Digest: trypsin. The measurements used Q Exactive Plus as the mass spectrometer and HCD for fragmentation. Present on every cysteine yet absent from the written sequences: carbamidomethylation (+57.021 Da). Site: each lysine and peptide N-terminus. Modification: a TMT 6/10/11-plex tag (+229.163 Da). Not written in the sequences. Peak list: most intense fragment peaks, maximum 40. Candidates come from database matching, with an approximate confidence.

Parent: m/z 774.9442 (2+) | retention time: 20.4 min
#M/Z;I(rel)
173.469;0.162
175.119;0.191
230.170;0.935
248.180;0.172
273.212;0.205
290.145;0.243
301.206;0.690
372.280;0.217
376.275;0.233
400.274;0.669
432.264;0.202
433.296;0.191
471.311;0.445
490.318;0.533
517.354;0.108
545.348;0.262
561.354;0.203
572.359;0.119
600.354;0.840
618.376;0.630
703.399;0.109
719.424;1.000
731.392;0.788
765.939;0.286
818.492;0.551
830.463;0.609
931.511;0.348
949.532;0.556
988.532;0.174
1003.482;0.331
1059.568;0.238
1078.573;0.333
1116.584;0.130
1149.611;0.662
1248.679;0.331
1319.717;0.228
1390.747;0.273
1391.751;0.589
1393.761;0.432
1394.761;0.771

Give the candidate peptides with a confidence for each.
AVAEMVTGAGGK
Conf.: confident

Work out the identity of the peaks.
230.170 intact tag | 273.212 a1 | 301.206 b1 | 372.280 a2 | 376.275 y1 | 400.274 b2 | 433.296 y2 | 471.311 b3 | 490.318 y3 | 561.354 y4 | 572.359 a4 | 600.354 b4 | 618.376 y5 | 703.399 a5 | 719.424 y6 | 731.392 b5 | 765.939 precursor-18^2 | 818.492 y7 | 830.463 b6 | 931.511 b7 | 949.532 y8 | 988.532 b8 | 1059.568 b9 | 1078.573 y9 | 1116.584 b10 | 1149.611 y10 | 1248.679 y11

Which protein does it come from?
Putative ATP-binding cassette (ABC) transporter protein (CTHT_0046530, G0S9N5, Chaetomium thermophilum), residues 154 to 165.